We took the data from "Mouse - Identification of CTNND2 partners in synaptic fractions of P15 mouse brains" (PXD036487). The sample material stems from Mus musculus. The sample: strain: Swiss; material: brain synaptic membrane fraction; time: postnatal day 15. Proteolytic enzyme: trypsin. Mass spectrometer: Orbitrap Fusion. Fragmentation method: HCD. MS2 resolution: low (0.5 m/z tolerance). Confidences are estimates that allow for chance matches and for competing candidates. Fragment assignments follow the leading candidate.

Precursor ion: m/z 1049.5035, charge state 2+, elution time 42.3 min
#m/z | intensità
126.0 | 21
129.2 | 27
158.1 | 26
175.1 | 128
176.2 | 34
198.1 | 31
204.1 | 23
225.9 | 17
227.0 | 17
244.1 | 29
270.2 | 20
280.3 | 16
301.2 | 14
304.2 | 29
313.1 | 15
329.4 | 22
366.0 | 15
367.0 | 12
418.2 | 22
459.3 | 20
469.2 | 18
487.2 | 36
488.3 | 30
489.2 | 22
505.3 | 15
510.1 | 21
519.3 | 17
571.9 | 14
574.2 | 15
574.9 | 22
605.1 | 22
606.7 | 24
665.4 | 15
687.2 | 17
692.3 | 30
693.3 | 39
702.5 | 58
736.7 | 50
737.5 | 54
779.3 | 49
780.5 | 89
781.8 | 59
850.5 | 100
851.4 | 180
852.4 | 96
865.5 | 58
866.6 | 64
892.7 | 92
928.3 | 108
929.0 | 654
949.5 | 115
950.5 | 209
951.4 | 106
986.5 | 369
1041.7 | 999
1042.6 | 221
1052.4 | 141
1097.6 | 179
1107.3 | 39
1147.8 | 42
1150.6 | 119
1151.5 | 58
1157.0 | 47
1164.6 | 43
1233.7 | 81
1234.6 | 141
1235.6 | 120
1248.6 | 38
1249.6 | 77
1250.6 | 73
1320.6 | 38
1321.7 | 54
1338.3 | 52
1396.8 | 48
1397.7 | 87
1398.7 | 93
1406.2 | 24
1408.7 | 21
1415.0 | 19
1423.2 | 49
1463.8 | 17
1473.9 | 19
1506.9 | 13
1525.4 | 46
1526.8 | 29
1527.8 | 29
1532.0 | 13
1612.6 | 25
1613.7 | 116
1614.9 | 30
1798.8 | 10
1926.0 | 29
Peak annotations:
* 175.1 = y1
* 304.2 = y2
* 692.3 = y6
* 779.3 = y7
* 850.5 = y8
* 949.5 = y9
* 1233.7 = y11
* 1396.8 = y12
* 928.3 = y16²⁺
* 244.1 = b2
* 487.2 = b4
* 574.2 = b5
* 702.5 = b6
* 865.5 = b7
* 1248.6 = b10
* 158.1 = y1-NH3
Possible peptides:
* KDGWSQYHFVASSSTIER, very likely, 90%
Mods: none
Calculated mass: 2096.9916 Da
Share of listed intensity explained: 14%
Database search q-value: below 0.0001
Protein match: Catenin delta-2 (Ctnnd2, O35927)
Neutral mass: 2096.992 Da